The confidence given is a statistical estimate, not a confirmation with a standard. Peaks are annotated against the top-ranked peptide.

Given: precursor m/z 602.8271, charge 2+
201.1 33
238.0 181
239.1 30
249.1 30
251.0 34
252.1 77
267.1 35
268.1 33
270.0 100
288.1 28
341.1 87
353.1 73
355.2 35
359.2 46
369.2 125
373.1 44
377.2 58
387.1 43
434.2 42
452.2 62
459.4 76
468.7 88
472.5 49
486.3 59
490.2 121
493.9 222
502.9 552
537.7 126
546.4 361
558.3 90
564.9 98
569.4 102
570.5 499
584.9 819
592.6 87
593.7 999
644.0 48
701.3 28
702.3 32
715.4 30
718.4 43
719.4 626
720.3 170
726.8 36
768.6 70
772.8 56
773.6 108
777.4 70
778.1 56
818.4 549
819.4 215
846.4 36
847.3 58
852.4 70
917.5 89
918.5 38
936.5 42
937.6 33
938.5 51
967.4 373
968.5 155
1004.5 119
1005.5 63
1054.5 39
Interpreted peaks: y2 (238.0) | y3 (353.1) | y4 (490.2) | y6 (719.4) | y7 (818.4) | y8 (917.5) | y8(2+) (459.4) | y9 (1004.5) | y9(2+) (502.9) | y10(2+) (546.4) | b2 (201.1) | b3 (288.1) | b4 (387.1) | b5 (486.3) | b7 (715.4) | b8 (852.4) | b9 (967.4) | b10 (1054.5) | y6-18 (701.3) | y6-17 (702.3) | y9-18(2+) (493.9) | b3-18 (270.0) | b4-18 (369.2) | b6-18 (569.4) | a4 (359.2) | prec-18(2+) (593.7) | y6 isotope (720.3) | y7 isotope (819.4) | y8 isotope (918.5) | b9 isotope (968.5) | y9 isotope (1005.5)
Best candidate: LSSVVTQHDSK[Label:2H(4)], confident, 99%
Modified residues: a SILAC label on K11
Molecular formula: C50H81[2H]4N15O19
Precursor mass error: -0.1 ppm
Explained intensity: 65%
Cleavages seen: 9 of 10
From protein: Tyrosine--tRNA ligase, cytoplasmic (YARS1, P54577)
Position in protein: 136-146
Taxon: Homo sapiens
Observed mass: 1203.640 Da
Residues whose order the peaks leave open: T6-Q7

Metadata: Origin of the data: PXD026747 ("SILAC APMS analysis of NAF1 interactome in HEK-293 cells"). The analysed material came from Homo sapiens. Recorded for this sample: strain: Flp-In T-REx 293; material: cells; time: 3 h induction. The protein sample was treated with trypsin for digestion. Mass spectrometer: LTQ Orbitrap Elite. Fragment m/z values are accurate only to about 0.5.